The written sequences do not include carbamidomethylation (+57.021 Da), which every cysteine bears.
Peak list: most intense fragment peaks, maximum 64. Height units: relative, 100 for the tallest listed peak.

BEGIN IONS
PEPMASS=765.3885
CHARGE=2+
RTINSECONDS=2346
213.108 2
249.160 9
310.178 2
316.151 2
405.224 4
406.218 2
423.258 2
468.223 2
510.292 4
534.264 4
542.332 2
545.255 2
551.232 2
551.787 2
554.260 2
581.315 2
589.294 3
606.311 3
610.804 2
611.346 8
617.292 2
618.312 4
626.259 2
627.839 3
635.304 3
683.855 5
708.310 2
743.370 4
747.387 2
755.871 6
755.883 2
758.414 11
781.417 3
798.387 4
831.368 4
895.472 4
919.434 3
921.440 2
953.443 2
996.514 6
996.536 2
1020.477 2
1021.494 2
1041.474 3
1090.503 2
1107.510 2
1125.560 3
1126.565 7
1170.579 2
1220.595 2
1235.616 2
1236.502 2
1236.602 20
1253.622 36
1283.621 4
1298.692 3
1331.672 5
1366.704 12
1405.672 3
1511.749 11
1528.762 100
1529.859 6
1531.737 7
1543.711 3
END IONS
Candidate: YIQETHFTSIYK
Confidence: 50%
Other candidates: YIQETHFTSLYK, probability 50%
Observed mass: 1528.762 Da
Explained peaks (first sequence): 310.178 (y2+) | 423.258 (y3+) | 510.292 (y4+) | 611.346 (y5+) | 758.414 (y6+) | 895.472 (y7+) | 996.514 (y8+) | 1125.560 (y9+) | 1253.622 (y10+) | 1366.704 (y11+) | 683.855 (y11++) | 534.264 (b4+) | 635.304 (b5+) | 919.434 (b7+) | 1020.477 (b8+) | 1107.510 (b9+) | 554.260 (b9++) | 1220.595 (b10+) | 610.804 (b10++) | 1235.616 (y10-H2O+) | 1236.602 (y10-NH3+) | 618.312 (y10-H2O++) | 617.292 (b5-H2O+) | 1090.503 (b9-NH3+) | 545.255 (b9-H2O++) | 249.160 (a2+)

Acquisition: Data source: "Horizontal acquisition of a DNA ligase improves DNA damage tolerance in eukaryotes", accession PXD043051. The sample material stems from Adineta vaga. Experimental condition: material: whole animal soluble protein extract. Proteins were subjected to digestion with trypsin. The spectra were recorded on timsTOF Pro.